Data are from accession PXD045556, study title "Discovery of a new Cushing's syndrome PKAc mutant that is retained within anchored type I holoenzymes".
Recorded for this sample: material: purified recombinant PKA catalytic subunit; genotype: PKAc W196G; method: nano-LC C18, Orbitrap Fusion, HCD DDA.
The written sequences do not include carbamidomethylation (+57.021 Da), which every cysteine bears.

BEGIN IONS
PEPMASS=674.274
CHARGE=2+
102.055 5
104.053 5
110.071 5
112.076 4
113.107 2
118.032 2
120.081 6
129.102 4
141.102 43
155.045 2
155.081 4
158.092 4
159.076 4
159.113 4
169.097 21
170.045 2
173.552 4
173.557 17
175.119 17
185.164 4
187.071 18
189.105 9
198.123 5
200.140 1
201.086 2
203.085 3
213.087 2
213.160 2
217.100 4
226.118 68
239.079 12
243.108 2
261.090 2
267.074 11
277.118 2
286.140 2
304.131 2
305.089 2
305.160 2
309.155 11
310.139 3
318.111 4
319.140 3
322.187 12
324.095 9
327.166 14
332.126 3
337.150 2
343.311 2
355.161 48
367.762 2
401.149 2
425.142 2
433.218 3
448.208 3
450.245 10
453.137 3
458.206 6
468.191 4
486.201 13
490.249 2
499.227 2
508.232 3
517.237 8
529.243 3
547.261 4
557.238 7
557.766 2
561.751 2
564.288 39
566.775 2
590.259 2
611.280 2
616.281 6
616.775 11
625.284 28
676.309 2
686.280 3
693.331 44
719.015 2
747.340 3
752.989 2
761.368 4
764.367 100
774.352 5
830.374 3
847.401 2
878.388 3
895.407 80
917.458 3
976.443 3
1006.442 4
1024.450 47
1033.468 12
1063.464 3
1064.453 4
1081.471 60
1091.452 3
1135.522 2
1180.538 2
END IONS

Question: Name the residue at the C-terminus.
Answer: R (arginine).

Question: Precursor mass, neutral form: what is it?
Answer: Using (m/z − 1.00728) × 2, the mass is 1346.533 Da.

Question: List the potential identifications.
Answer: S[Phospho]VGEMAENQFR
Chance of being right: 0.99

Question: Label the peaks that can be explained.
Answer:
y6	764.367
y7	895.407
b3-H3PO4	226.118
y9	1081.471
b4-H3PO4	355.161
y8	1024.450
y5	693.331
y4	564.288
prec-H3PO4^2	625.284
b2-H3PO4	169.097
int GE	187.071
y1	175.119
b5-H3PO4	486.201
a2	239.079
y2	322.187
b2	267.074
y3	450.245
b3	324.095
b6-H3PO4	557.238
immonium F	120.081
immonium M	104.053
immonium E	102.055
int GE-CO	159.076
y8-H2O	1006.442
y9-NH3	1064.453
y4-NH3	547.261
int GEM	318.111
y1-NH3	158.092
b4	453.137
b7-H3PO4	686.280
y3-NH3	433.218
y6-NH3	747.340
y7^2	448.208
y7-NH3	878.388
y9-H2O	1063.464
int MA	203.085
int EMA	332.126
int AE	201.086
int NQ	243.108
int VGE	286.140
y5-NH3	676.309
y2-NH3	305.160
y10	1180.538
int EM	261.090
a4	425.142

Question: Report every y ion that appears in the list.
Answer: y1, y2, y3, y4, y5, y6, y7, y8, y9 and y10.

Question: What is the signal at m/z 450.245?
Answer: The peak at m/z 450.245 belongs to y3, i.e. the last 3 residues (QFR), charge 1+.